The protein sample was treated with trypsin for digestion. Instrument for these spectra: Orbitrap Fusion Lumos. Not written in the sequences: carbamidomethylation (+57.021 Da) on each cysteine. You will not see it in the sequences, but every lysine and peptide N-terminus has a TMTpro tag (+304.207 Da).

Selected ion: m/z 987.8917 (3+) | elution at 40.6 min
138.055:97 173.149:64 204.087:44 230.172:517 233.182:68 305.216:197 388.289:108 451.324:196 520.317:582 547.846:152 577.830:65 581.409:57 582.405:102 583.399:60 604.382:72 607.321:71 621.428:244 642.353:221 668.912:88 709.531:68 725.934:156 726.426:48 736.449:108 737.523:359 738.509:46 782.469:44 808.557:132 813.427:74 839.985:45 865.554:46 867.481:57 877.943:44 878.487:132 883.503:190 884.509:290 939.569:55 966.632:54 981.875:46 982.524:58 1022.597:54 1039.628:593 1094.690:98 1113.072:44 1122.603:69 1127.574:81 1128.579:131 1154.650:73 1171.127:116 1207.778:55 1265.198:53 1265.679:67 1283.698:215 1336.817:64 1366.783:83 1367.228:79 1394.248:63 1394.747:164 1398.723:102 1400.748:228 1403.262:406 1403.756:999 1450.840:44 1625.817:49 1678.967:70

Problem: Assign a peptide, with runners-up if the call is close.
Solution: KAGTQIENIDEDFRDGLK, probability 0.99

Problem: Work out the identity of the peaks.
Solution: 451.324 y1 | 621.428 y3 | 736.449 y4 | 1039.628 y6 | 520.317 y6 2+ | 1154.650 y7 | 577.830 y7 2+ | 1283.698 y8 | 642.353 y8 2+ | 1398.723 y9 | 813.427 y11 2+ | 877.943 y12 2+ | 1113.072 y17 2+ | 737.523 b1 | 808.557 b2 | 966.632 b4 | 1094.690 b5 | 547.846 b5 2+ | 1207.778 b6 | 604.382 b6 2+ | 1336.817 b7 | 668.912 b7 2+ | 1450.840 b8 | 725.934 b8 2+ | 782.469 b9 2+ | 1678.967 b10 | 839.985 b10 2+ | 1171.127 b15 2+ | 1022.597 y6-NH3 | 1265.679 y8-H2O | 709.531 a1 | 981.875 p-H2O 3+ | 305.216 cleaved tag